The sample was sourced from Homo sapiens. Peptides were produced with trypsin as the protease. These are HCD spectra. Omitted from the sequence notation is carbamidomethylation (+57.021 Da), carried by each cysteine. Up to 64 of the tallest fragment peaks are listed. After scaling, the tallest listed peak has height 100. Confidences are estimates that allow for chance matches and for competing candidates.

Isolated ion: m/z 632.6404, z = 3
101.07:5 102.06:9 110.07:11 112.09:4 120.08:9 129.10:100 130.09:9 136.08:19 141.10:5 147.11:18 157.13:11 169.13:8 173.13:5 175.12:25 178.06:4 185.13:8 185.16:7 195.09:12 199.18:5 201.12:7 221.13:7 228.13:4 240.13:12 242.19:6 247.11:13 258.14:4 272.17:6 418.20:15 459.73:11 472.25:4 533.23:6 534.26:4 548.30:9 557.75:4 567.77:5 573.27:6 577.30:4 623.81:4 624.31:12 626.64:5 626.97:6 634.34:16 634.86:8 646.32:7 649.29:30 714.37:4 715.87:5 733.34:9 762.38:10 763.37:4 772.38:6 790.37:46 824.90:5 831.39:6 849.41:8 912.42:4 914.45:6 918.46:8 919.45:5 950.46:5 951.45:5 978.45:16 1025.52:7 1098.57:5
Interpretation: RTFEDISEKGSLDQDR
Confidence: near certain
Alternatives: none
Precursor error: -1.4 ppm; Explained intensity: 42%; Bonds covered: 11 of 15; Protein: Glutathione synthetase (GSS, P48637); Position in protein: 237-252; Taxon: Homo sapiens; Order not fixed by the main ion series: R1-E4, Q14-D15
Peak labels: 101.07 [imm Q], 102.06 [imm E], 112.09 [imm R-17], 120.08 [imm F], 175.12 [y1], 240.13 [internal GSL-18], 258.14 [internal GSL], 418.20 [y3], 459.73 [y8^2+], 533.23 [y4], 534.26 [b4], 567.77 [y10^2+], 624.31 [y11^2+], 626.64 [precursor-18^3+], 626.97 [precursor-17^3+], 646.32 [y5], 649.29 [b5], 733.34 [y6], 762.38 [b6], 790.37 [y7], 831.39 [b7-18], 849.41 [b7], 918.46 [y8], 978.45 [b8]